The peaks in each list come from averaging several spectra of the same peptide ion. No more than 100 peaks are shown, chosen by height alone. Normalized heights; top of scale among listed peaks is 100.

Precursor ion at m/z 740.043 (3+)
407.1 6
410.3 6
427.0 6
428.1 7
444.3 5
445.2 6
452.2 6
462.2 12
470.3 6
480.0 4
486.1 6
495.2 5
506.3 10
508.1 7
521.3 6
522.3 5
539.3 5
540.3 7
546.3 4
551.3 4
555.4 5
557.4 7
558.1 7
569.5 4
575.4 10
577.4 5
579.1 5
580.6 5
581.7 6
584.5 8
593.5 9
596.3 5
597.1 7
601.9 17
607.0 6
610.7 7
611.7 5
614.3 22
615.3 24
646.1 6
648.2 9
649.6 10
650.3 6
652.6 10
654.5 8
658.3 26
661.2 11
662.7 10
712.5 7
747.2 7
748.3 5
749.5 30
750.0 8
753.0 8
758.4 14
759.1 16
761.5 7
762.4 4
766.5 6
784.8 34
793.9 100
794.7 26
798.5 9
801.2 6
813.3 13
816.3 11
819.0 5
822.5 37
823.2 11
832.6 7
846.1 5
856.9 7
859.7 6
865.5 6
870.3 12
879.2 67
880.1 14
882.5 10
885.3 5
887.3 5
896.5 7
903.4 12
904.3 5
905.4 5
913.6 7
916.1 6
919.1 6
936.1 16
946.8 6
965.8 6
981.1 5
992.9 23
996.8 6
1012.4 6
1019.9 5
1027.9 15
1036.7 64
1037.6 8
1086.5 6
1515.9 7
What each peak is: 793.9 -> b14++, 879.2 -> b16++, 1036.7 -> b19++, 822.5 -> b15++, 749.5 -> b13-H2O++, 658.3 -> b11++, 615.3 -> y6-NH3+, 992.9 -> b18++, 614.3 -> y6-H2O+, 601.9 -> b10++, 936.1 -> b17++, 1027.9 -> b19-H2O++ or b19-NH3++, 758.4 -> b13++, 462.2 -> y4+, 903.4 -> y9+, 816.3 -> y8+, 649.6 -> b11-H2O++, 575.4 -> y5+, 798.5 -> y8-H2O+, 1515.9 -> b13+, 761.5 -> y14++, 904.3 -> y9+ iso1, 551.3 -> b5-H2O+
Candidate peptides:
- VEQVLQSM(+15.99)RDLSIAGLNNSQ (very high)
Modifications: oxidation on M8
Elemental formula: C91H156N28O34S
Cleavages seen: 11 of 19
Protein match: Protein hob3 (hob3, Q9UUM7)
Protein positions: 245-264
Protein's organism: Schizosaccharomyces pombe

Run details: The sample was prepared from Schizosaccharomyces pombe. For these spectra the fragmentation method was CID. Fragment m/z values are accurate only to about 0.5.